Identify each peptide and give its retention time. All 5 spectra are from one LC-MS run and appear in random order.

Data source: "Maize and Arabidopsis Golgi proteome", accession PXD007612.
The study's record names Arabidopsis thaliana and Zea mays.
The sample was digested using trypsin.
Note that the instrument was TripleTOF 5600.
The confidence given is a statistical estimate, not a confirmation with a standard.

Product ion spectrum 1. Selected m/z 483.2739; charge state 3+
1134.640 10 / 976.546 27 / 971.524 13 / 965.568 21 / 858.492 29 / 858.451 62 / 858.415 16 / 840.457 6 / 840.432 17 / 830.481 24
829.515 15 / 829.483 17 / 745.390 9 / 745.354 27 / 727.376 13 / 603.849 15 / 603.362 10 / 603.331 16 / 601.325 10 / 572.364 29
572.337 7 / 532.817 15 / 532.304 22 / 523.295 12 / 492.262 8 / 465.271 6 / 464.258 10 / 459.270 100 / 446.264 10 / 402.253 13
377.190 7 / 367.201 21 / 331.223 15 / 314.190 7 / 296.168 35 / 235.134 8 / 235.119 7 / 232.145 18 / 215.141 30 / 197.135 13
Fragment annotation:
232.145: y2 +GR
402.253: y4 +AV
459.270: y5 +G
572.364: y6 +L
829.483: y9 +GSI
532.304: y11^2 +PH
1134.640: y12 +A
603.331: y13^2 +A
314.190: y3-NH3
523.295: y11-H2O^2
296.168: b3-H2O
367.201: b4-H2O
464.258: b5-H2O
601.325: b6-H2O
745.354: b8-H2O
858.451: b9-H2O
971.524: b10-H2O
215.141: a2
235.119: int. PH
377.190: int. AAPH
492.262: int. PHGSI
Possible identities:
  EIAAPHGSILGAVGR (near certain, 99%)
RT (min): 33.3

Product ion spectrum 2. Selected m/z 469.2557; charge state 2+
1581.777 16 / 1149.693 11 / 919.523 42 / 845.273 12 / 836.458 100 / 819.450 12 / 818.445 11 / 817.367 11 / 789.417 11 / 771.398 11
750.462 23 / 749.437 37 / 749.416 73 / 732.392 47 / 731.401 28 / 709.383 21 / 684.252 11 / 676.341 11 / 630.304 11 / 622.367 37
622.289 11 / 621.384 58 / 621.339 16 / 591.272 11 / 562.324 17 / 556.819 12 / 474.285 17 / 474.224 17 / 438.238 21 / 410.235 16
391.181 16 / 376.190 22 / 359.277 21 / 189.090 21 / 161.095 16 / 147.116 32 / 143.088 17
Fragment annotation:
147.116: y1 +K
359.277: y3 +LV
474.285: y4 +D
621.339: y5 +F
749.416: y6 +Q
836.458: y7 +S
189.090: b2 +TS
731.401: y6-H2O
732.392: y6-NH3
818.445: y7-H2O
819.450: y7-NH3
410.235: y7-NH3^2
161.095: a2
376.190: int. FDL
Possible identities:
  TSQFDLVK (near certain, 99%)
RT (min): 28.9

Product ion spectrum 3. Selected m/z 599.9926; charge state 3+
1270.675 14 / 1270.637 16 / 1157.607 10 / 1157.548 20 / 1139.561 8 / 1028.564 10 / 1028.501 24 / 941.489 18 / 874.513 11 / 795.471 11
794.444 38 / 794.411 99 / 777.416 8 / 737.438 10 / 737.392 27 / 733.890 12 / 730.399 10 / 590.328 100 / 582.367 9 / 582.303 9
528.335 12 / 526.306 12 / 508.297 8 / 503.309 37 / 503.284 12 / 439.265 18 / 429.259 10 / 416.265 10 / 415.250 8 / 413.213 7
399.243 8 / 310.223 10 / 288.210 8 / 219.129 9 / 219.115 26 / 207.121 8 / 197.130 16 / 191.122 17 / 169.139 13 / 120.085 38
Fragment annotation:
288.210: y2 +LR
416.265: y3 +Q
503.284: y4 +S
590.328: y5 +S
737.392: y6 +F
794.411: y7 +G
941.489: y8 +F
1028.501: y9 +S
1157.548: y10 +E
1270.637: y11 +I
733.890: y13^2 +PV
219.115: b2 +AF
429.259: b4 +LP
528.335: b5 +V
399.243: y3-NH3
777.416: y7-NH3
1139.561: y10-H2O
191.122: a2
197.130: int. PV
Possible identities:
  AFLPVIESFGFSSQLR (near certain, 99%)
RT (min): 58.1

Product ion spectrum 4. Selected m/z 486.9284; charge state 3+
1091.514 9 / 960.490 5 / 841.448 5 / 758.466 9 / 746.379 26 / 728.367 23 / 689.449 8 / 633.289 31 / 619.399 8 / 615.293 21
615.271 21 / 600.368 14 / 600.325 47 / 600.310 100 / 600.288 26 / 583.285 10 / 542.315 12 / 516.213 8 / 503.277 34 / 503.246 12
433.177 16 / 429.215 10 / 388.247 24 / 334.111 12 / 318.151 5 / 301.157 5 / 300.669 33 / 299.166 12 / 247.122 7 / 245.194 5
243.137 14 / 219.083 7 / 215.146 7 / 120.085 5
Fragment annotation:
388.247: y3 +NVR
503.246: y4 +D
600.310: y5 +P
300.669: y5^2
247.122: b2 +VM[Oxidation]
318.151: b3 +A
433.177: b4 +D
633.289: b6 +IS
746.379: b7 +L
243.137: y4-H2O^2
583.285: y5-NH3
615.271: b6-H2O
728.367: b7-H2O
841.448: b8-H2O
219.083: int. M[Oxidation]A
334.111: int. M[Oxidation]AD
Possible identities:
  VM[Oxidation]ADISLLPDNVR (near certain, 99%)
RT (min): 40.1

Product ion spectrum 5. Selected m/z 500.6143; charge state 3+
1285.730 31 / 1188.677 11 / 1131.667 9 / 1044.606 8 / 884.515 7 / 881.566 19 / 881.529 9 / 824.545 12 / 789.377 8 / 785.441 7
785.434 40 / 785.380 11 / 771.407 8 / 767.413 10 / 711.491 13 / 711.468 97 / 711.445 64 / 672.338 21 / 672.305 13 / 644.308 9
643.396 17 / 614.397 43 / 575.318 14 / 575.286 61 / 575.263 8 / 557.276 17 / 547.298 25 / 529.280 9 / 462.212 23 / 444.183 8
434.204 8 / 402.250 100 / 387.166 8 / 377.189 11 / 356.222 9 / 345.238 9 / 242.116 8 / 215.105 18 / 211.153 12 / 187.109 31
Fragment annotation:
345.238: y3 +AVR
402.250: y4 +G
614.397: y6 +LV
711.445: y7 +P
356.222: y7^2
824.545: y8 +L
881.566: y9 +G
1044.606: y10 +Y
1131.667: y11 +S
1188.677: y12 +G
1285.730: y13 +P
215.105: b2 +DV
789.377: b8
187.109: a2
242.116: int. PGS
575.286: int. PGSYGL
Possible identities:
  DVPGSYGLPLVGAVR (near certain, 99%)
RT (min): 46.2